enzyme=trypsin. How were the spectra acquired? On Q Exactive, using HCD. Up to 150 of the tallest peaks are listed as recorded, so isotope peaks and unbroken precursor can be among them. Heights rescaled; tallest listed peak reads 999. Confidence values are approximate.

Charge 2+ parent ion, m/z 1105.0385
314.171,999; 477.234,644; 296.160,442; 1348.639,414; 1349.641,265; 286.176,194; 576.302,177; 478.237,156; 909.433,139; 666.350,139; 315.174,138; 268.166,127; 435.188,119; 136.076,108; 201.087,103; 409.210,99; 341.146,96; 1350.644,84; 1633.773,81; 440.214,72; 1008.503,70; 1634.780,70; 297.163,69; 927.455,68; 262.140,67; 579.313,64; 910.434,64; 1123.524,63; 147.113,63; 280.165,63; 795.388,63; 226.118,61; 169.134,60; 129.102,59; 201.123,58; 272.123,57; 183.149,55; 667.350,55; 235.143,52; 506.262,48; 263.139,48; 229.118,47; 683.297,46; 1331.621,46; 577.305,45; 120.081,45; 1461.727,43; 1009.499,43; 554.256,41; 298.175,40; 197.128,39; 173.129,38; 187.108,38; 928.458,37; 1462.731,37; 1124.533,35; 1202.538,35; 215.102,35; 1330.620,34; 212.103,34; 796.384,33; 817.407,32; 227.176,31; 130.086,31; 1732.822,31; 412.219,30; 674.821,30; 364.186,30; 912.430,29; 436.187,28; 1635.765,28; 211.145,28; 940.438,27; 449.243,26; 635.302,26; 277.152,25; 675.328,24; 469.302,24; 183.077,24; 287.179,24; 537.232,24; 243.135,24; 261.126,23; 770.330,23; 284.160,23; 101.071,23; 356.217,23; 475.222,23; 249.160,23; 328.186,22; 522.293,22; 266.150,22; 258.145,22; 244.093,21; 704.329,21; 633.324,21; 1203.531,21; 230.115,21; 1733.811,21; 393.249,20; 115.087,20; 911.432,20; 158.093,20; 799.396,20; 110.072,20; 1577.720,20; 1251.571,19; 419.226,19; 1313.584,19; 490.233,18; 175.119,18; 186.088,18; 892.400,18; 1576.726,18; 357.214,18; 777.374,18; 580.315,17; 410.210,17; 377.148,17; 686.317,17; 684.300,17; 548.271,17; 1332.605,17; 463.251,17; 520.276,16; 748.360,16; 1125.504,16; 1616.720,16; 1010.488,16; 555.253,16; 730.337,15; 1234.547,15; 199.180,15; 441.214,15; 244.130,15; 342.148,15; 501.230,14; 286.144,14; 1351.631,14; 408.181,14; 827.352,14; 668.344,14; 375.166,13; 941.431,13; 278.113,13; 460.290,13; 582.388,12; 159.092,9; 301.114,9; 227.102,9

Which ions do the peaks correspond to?
y1 +K	147.113
y2 +D	262.140
y3 +F	409.210
y4 +L	522.293
y5 +G	579.313
y6 +S	666.350
y7 +E	795.388
y8 +N	909.433
y9 +V	1008.503
y10 +D	1123.524
y12 +PQ	1348.639
y12^2	674.821
y13 +L	1461.727
y15 +GD	1633.773
y16 +V	1732.822
b2 +(+42.01)-AS	201.087
b3 +L	314.171
b4 +Y	477.234
b5 +V	576.302
b6 +G	633.324
y1-H2O	129.102
y1-NH3	130.086
y2-H2O	244.130
y7-H2O	777.374
y8-NH3	892.400
y11-NH3	1234.547
y12-H2O	1330.620
y12-NH3	1331.621
b2-H2O	183.077
b3-H2O	296.160
b7-H2O	730.337
a3	286.176
int. SL-CO	173.129
int. LP-CO	183.149
int. DV-CO	187.108
int. SL	201.123
int. LP	211.145
int. DV	215.102
int. PQ	226.118
int. DL	229.118
int. YV-CO	235.143
int. QD	244.093
int. SGL	258.145
int. YV	263.139
int. VGD	272.123
int. PQD	341.146
int. SLY	364.186
int. YVGD	435.188
int. PQDV	440.214
int. SLYV	463.251
int. PQDVN	554.256
int. PQDVNE	683.297
imm. Q	101.071
imm. F	120.081
imm. Y	136.076
a3 M+1	287.179
b3-H2O M+1	297.163
b3 M+1	315.174
int. PQD M+1	342.148
y3 M+1	410.210
int. YVGD M+1	436.187
int. PQDV M+1	441.214
b4 M+1	478.237
b5 M+1	577.305
y5 M+1	580.315
y6 M+1	667.350
y12^2 M+1	675.328
int. PQDVNE M+1	684.300
y7 M+1	796.384
y8 M+1	910.434
y8 M+2	911.432
y9 M+1	1009.499
y10 M+1	1124.533
y12 M+1	1349.641
y12 M+2	1350.644
y13 M+1	1462.731
y15 M+1	1634.780
y16 M+1	1733.811

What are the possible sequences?
(+42.01)-ASLYVGDLPQDVNESGLFDK - 99%

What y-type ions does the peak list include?
y1, y2, y3, y4, y5, y6, y7, y8, y9, y10, y12, y13, y15 and y16.

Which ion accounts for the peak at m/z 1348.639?
Identity of m/z 1348.639: y12 - the last 12 residues (PQDVNESGLFDK), charge 1+.

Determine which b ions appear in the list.
b2, b3, b4, b5 and b6.

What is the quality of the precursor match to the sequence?
Taking 1105.0366 as the calculated m/z, the error equals +1.7 ppm.